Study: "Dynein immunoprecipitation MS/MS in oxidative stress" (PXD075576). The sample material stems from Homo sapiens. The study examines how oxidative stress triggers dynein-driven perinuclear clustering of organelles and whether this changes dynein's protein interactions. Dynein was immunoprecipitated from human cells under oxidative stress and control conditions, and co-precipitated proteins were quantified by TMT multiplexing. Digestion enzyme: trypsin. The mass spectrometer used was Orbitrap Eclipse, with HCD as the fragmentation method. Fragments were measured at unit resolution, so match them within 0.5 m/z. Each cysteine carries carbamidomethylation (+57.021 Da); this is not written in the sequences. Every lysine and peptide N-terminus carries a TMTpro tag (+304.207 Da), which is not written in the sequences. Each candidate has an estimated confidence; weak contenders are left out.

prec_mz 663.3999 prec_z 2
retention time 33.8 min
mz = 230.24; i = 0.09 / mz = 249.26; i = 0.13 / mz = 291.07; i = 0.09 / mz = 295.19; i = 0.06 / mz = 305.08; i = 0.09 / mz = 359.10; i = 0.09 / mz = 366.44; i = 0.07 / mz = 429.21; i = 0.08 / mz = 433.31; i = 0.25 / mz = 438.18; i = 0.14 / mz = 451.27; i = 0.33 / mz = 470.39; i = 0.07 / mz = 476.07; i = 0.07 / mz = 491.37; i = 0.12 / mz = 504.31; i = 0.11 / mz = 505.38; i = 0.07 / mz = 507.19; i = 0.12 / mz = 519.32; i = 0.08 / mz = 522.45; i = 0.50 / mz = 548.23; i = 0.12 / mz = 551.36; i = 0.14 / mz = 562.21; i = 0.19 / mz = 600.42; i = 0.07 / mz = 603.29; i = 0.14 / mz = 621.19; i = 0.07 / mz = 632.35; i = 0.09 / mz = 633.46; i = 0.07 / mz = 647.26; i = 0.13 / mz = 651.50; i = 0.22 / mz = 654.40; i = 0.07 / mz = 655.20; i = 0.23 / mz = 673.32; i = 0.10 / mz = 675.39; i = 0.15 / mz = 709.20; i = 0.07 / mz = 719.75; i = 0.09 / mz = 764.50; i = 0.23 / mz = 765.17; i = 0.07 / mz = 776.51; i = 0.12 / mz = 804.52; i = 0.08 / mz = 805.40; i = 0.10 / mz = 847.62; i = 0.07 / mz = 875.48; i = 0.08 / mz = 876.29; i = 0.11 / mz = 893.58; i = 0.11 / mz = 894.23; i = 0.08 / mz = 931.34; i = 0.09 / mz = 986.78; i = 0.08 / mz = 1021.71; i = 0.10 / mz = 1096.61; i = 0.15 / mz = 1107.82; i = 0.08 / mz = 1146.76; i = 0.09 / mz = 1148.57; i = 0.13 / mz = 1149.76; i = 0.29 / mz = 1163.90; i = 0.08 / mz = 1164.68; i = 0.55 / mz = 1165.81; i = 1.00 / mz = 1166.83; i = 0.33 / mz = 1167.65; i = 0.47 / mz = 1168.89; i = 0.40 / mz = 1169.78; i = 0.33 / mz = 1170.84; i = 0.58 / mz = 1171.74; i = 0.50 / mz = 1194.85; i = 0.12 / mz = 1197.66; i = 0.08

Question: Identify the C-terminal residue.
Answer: Lysine, symbol K.

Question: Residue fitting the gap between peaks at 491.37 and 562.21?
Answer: The gap equals 70.84 and corresponds to alanine (A), which has a residue mass of 71.04.

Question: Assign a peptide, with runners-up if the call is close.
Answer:
1. ADALEAK, probability 99%

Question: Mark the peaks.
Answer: 451.27 y1, 522.45 y2, 651.50 y3, 764.50 y4, 476.07 y6++, 491.37 b2, 562.21 b3, 675.39 b4, 804.52 b5, 875.48 b6, 433.31 y1-H2O, 504.31 y2-H2O, 776.51 a5, 847.62 a6, 654.40 p-H2O++

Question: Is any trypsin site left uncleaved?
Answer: The peptide contains none.

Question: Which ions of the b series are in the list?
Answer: b2, b3, b4, b5 and b6.

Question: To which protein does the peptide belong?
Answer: Bromodomain adjacent to zinc finger domain protein 1A (BAZ1A, Q9NRL2), residues 332 to 338.